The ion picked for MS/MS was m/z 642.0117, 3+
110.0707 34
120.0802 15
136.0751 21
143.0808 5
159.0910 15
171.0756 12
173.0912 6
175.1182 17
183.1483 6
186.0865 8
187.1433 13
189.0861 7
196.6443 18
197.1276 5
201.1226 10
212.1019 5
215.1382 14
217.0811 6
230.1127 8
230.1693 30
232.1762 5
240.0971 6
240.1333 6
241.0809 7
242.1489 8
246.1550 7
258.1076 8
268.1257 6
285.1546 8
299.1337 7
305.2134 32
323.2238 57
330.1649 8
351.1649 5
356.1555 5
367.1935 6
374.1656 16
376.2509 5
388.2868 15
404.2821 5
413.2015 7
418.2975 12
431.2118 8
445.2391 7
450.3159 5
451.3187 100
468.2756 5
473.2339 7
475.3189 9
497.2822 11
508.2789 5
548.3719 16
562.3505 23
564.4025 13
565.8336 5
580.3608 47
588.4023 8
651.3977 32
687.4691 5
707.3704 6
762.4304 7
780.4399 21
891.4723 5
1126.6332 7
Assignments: {"171.0756": "b2-H2O+", "189.0861": "b2+", "285.1546": "QGV internal", "299.1337": "b3-H2O+", "305.2134": "cleaved tag", "330.1649": "LTD internal", "356.1555": "b4-H2O+", "374.1656": "b4+", "431.2118": "TLTD internal", "445.2391": "a5+", "451.3187": "y1+", "473.2339": "b5+", "562.3505": "y2-H2O+", "580.3608": "y2+", "651.3977": "y3+", "762.4304": "y4-H2O+", "780.4399": "y4+", "891.4723": "y5-NH3+"}
Match: STQGVTLTDLQEAEK(+304.21), firm
Modified residues: a TMTpro tag on K15; Calculated monoisotopic mass: 1923.0121 Da; Precursor error: +0.6 ppm; Intensity explained: 41%; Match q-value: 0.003; Precursor neutral mass: 1923.013 Da

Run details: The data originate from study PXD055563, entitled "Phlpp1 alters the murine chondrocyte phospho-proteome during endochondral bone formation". Material from Mus musculus was analysed. The sample: material: chondrocytes; extract: total protein (unenriched); fraction: 11. Enzyme: trypsin. The mass spectrometer used for acquisition was Orbitrap Fusion Lumos.